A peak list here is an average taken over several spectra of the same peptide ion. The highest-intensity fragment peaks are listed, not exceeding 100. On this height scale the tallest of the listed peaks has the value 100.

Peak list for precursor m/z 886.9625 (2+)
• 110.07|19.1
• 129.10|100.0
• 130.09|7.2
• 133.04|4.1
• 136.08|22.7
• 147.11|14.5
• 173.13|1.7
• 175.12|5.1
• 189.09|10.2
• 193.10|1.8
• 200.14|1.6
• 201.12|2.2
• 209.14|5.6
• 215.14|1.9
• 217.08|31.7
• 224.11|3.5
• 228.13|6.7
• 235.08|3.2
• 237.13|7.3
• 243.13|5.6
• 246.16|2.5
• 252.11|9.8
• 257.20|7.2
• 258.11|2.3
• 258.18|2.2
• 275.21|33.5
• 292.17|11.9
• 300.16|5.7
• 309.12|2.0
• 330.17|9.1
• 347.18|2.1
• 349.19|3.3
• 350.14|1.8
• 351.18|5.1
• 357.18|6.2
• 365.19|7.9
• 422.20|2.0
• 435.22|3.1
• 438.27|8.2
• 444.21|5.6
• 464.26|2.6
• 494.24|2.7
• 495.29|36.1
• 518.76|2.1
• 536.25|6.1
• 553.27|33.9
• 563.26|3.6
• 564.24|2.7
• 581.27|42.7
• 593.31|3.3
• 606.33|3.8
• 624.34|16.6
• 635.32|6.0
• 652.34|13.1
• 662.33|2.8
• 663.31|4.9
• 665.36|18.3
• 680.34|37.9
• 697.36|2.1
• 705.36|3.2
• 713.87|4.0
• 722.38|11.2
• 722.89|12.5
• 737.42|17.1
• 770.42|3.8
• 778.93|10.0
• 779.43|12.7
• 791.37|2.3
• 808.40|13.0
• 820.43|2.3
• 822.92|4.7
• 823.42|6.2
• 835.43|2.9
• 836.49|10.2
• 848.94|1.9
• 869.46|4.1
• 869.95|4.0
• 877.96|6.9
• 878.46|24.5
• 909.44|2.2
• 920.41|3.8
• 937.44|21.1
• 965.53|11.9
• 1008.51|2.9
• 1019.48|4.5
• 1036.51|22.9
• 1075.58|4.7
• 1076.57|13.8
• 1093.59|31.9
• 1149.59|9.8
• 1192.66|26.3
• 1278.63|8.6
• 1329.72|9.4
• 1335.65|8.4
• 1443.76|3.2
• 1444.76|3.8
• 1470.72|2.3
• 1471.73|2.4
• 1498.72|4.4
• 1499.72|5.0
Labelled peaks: [(147.11, "y1+ +K"), (275.21, "y2+ +K"), (438.27, "y3+ +Y"), (495.29, "y4+ +G"), (624.34, "y5+ +E"), (737.42, "y6+ +L"), (836.49, "y7+ +V"), (965.53, "y8+ +E"), (1093.59, "y9+ +Q"), (1192.66, "y10+ +V"), (1329.72, "y11+ +H"), (665.36, "y11++"), (1443.76, "y12+ +N"), (722.38, "y12++"), (778.93, "y13++ +L"), (217.08, "b2+ +SE"), (330.17, "b3+ +L"), (444.21, "b4+ +N"), (581.27, "b5+ +H"), (680.34, "b6+ +V"), (808.40, "b7+ +Q"), (937.44, "b8+ +E"), (1036.51, "b9+ +V"), (518.76, "b9++"), (1149.59, "b10+ +L"), (1278.63, "b11+ +E"), (1335.65, "b12+ +G"), (1498.72, "b13+ +Y"), (129.10, "y1-H2O+"), (130.09, "y1-NH3+"), (257.20, "y2-H2O+"), (258.18, "y2-NH3+"), (606.33, "y5-H2O+"), (1075.58, "y9-H2O+"), (1076.57, "y9-NH3+"), (713.87, "y12-NH3++"), (770.42, "y13-NH3++"), (563.26, "b5-H2O+"), (564.24, "b5-NH3+"), (662.33, "b6-H2O+"), (663.31, "b6-NH3+"), (791.37, "b7-NH3+"), (920.41, "b8-NH3+"), (1019.48, "b9-NH3+"), (189.09, "a2+"), (553.27, "a5+"), (652.34, "a6+"), (909.44, "a8+"), (1008.51, "a9+"), (1470.72, "a13+"), (877.96, "precursor-H2O++"), (878.46, "precursor-NH3++"), (200.14, "LN-CO internal"), (209.14, "HV-CO internal"), (215.14, "EL-CO internal"), (224.11, "NH-CO internal"), (228.13, "LN internal"), (237.13, "HV internal"), (243.13, "EL internal"), (252.11, "NH internal"), (258.11, "QE internal"), (292.17, "YK internal"), (300.16, "LEG internal"), (349.19, "GYK internal"), (350.14, "EGY internal"), (351.18, "NHV internal"), (357.18, "ELN internal"), (365.19, "LNH internal"), (464.26, "LNHV internal"), (494.24, "ELNH internal"), (110.07, "Imm-H"), (136.08, "Imm-Y"), (722.89, "y12++ isotope"), (779.43, "y13++ isotope"), (1444.76, "y12+ isotope"), (1471.73, "a13+ isotope"), (1499.72, "b13+ isotope")]
Peptide candidates:
1. SELNHVQEVLEGYKK (high)
Mods: none; Chemical formula: C78H125N21O26; Calculated mass: 1771.9105 Da; Matched intensity: 92%

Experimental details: Taxon: Homo sapiens. Fragmentation: HCD.